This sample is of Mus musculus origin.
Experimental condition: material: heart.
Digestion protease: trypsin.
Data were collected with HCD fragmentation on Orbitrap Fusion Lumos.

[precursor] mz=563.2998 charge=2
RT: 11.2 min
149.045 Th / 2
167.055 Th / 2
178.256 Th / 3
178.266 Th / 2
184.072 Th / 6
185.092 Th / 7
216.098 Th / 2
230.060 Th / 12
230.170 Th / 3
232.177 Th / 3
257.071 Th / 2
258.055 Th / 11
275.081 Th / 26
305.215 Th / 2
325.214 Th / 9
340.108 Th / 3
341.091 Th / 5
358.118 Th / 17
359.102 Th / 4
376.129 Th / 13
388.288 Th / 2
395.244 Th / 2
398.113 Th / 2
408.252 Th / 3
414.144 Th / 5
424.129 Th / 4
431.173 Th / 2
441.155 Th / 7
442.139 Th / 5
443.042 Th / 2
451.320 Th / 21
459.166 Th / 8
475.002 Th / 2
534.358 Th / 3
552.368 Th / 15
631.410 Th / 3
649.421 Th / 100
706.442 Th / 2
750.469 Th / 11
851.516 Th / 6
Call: C[Carbamidomethyl]NTTPTK[TMTpro] (confidence 99%)
PTMs: carbamidomethylation on C1 and a TMTpro tag on K7; Molecular formula: C40[13C]7H81N11[15N]2O16S; Calculated monoisotopic mass: 1124.5820 Da; Mass error: +2.7 ppm; Share of listed intensity explained: 72%; Bond coverage: 5 of 6; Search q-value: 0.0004; Measured neutral mass: 1124.585 Da
Peak assignments:
649.42,y3
275.08,b2
451.32,y1
358.12,b3-H2O
552.37,y2
376.13,b3
750.47,y4
258.06,b2-NH3
459.17,b4-H2O
851.52,y5
359.10,b3-NH3
631.41,y3-H2O
534.36,y2-H2O
305.22,cleaved tag
216.10,internal NT
257.07,b2-H2O